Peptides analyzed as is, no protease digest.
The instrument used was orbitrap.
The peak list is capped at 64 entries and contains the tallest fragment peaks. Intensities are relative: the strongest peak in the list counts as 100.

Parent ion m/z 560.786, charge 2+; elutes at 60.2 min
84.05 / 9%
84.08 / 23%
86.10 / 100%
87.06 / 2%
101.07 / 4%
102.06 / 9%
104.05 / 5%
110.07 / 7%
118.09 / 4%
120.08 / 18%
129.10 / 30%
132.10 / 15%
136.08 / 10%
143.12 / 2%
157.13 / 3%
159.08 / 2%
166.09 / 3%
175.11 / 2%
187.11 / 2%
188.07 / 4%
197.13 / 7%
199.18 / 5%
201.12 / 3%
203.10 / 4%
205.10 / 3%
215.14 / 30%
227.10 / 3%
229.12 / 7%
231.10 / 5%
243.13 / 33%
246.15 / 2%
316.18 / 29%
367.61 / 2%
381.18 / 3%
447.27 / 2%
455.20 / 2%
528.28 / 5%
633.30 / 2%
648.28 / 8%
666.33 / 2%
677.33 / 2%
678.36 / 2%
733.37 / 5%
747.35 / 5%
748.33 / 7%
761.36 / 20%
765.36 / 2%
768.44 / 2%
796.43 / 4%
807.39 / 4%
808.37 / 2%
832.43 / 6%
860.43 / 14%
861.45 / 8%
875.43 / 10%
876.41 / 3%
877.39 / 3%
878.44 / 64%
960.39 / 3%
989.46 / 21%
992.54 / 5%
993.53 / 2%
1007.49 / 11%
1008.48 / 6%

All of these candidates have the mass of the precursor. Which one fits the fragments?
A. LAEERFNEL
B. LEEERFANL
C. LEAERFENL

C. For the b and y ions, the match counts are 6 for A, 7 for B and 9 for C.

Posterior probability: 0.99
Annotated peaks: 132.10 (y1); 246.15 (y2); 678.36 (y5); 807.39 (y6); 878.44 (y7); 1007.49 (y8); 243.13 (b2); 875.43 (b7); 989.46 (b8); 229.12 (y2-NH3); 860.43 (y7-H2O); 215.14 (a2); 84.05 (imm E-H2O); 86.10 (imm L/I); 87.06 (imm N); 102.06 (imm E); 120.08 (imm F)